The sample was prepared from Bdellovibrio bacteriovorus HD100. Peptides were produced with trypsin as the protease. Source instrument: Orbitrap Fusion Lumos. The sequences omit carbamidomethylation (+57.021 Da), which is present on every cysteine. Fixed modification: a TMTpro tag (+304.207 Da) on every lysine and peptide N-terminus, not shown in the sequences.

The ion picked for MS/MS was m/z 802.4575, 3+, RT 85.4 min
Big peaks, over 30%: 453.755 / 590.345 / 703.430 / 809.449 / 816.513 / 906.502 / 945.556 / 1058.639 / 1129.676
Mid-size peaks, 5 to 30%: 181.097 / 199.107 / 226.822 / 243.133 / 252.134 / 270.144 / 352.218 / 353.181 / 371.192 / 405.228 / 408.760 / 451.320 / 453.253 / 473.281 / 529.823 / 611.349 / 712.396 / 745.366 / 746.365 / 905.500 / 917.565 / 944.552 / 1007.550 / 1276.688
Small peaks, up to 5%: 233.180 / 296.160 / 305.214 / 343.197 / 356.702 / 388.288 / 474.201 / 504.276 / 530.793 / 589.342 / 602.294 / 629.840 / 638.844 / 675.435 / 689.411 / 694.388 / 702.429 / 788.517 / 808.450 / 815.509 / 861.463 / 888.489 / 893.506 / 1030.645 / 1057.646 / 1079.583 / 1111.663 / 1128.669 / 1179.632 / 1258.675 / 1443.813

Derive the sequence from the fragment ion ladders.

Given a precursor m/z of 802.4575 and a charge of 3+, the neutral mass equals 2404.351 Da.

Starting from water plus a proton (19.018), the y series reads from the C-terminus:
y1 451.320: +432.302 = K(+304.21)
y2 611.349: +160.029 = C(+57.02)
y3 712.396: +101.047 = T
y4 809.449: +97.053 = P
y5 906.502: +97.053 = P
y6 1007.550: +101.048 = T
y8 1179.632: +172.082 = a gap (could be A + T, in either order)
y9 1276.688: +97.056 = P
What is left from the last y ion to MH+: 1128.67 = unidentified residues

b series from the N-terminal end, starting value H+ (1.007):
b? 590.345: +589.338 = a gap (could be E + R, or V + W, after taking off the terminal +304.21, in either order)
b? 703.430: +113.085 = L/I
b? 816.513: +113.083 = L/I
b? 945.556: +129.043 = E
b? 1058.639: +113.083 = L/I
b? 1129.676: +71.037 = A

These singly charged ions give only part of the sequence: [589.338]LLELAP[172.082]TPPTCK. Each L may be isoleucine.

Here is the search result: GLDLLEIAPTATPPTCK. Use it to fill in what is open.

[TMTpro]-GLD weighs 589.340, for the gap of 589.338.
TA weighs 172.085, for the gap of 172.082.
Total: 2404.353 Da calculated, 2404.351 Da from the precursor.

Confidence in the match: 99%
Assignments: y5 906.502; b6 945.556; y5^2 453.755; b4 703.430; b8 1129.676; y4 809.449; b5 816.513; b7 1058.639; b3 590.345; y4^2 405.228; y2 611.349; y3 712.396; y6 1007.550; y1 451.320; internal APT-H2O 252.134; y9 1276.688; internal PTAT 371.192; internal APT 270.144; internal PT-H2O 181.097; internal PT 199.107; internal LE 243.133; a6 917.565; a7 1030.645; intact tag 305.214; y9-H2O 1258.675; y3^2 356.702; a5 788.517; y9-H2O^2 629.840; y9^2 638.844; internal TPP 296.160; y5-H2O 888.489; y8 1179.632; y6^2 504.276; b8-H2O 1111.663; y7-H2O^2 530.793; y3-H2O 694.388; a4 675.435